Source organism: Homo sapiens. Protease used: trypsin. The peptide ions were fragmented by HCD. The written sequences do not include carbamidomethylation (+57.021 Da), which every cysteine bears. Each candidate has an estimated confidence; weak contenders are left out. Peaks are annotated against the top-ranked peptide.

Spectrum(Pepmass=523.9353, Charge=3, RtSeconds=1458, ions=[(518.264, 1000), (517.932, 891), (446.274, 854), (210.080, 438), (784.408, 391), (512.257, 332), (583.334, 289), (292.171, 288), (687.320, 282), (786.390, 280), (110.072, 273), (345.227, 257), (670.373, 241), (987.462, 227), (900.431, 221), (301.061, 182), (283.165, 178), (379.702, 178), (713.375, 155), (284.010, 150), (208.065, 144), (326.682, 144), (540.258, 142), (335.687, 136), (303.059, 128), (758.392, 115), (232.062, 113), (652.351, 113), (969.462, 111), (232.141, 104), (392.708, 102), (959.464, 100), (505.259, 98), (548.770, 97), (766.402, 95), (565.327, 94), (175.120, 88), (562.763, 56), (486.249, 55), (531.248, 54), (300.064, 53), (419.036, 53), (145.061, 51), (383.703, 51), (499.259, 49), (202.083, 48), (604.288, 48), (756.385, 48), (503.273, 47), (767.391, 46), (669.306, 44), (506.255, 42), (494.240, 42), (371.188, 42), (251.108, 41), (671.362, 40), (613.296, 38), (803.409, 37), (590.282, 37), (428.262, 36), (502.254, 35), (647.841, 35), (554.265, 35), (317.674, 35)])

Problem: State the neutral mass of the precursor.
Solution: The neutral mass is 1568.784 Da, from (m/z − 1.00728) × 3.

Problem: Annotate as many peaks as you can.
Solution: 518.264 [parent-NH3^3], 517.932 [parent-H2O^3], 446.274 [y4], 784.408 [y7], 583.334 [y5], 292.171 [y5^2], 687.320 [b5], 786.390 [b6], 110.072 [Imm-H], 345.227 [y3], 670.373 [y6], 987.462 [b8], 900.431 [b7], 283.165 [y5-H2O^2], 326.682 [y6-H2O^2], 335.687 [y6^2], 652.351 [y6-H2O], 969.462 [b8-H2O], 232.141 [y2], 392.708 [y7^2], 766.402 [y7-H2O], 565.327 [y5-H2O], 175.120 [y1], 562.763 [b9^2], 486.249 [b3], 383.703 [y7-H2O^2], 202.083 [internal NS], 604.288 [b10-H2O^2], 767.391 [y7-NH3], 669.306 [b5-H2O], 494.240 [b8^2], 613.296 [b10^2], 428.262 [y4-H2O]

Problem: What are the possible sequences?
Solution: (carb)-QWKNSVNSHTIGR 0.99

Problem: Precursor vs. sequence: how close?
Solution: By calculation the m/z is 523.9342, which means an error of +2.1 ppm.

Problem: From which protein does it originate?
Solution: Protein-glutamine gamma-glutamyltransferase E (TGM3, Q08188), residues 409 to 421.

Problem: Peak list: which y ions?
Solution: y1, y2, y3, y4, y5, y6 and y7.